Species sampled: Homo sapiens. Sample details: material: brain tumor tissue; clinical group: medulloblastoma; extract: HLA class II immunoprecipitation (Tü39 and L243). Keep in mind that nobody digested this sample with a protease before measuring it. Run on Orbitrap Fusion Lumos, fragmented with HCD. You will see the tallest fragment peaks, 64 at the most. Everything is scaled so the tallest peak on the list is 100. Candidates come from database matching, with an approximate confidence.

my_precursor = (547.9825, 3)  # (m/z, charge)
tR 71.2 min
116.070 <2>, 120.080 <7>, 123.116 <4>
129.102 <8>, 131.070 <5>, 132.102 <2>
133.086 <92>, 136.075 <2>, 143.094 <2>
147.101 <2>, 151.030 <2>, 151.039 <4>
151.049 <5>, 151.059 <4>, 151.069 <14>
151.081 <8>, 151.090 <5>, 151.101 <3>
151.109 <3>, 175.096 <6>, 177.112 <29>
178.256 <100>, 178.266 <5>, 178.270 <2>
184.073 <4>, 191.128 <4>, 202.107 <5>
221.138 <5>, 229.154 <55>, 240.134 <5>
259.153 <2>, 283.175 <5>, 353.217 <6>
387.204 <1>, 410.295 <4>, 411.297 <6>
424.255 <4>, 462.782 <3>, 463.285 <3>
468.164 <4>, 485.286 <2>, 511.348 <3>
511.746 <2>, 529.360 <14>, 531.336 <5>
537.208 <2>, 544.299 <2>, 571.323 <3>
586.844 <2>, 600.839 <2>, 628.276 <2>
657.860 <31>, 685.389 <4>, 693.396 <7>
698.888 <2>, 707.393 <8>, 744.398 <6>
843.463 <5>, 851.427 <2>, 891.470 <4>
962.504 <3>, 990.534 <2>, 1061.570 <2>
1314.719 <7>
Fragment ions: 132.102: y1, 229.154: y2, 240.134: b2, 353.217: b3, 177.112: b3^2+, 424.255: b4, 571.323: b5, 544.299: b10^2+, 600.839: b11^2+, 1314.719: b12, 657.860: b12^2+, 707.393: b13^2+, 693.396: y13-17^2+, 120.080: Imm-F
Matches:
- (-17.03)-QKIAFSATRTINVPL: secure, 99%
Modifications: cyclisation to pyroglutamate on the N-terminus | Formula: C75H124N20O21 | Calculated mass: 1640.9250 Da | Explained intensity: 30% | Cleavages seen: 9 of 14 | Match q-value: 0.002 | Order not shown by the fragments: Q1-K2, S6-T10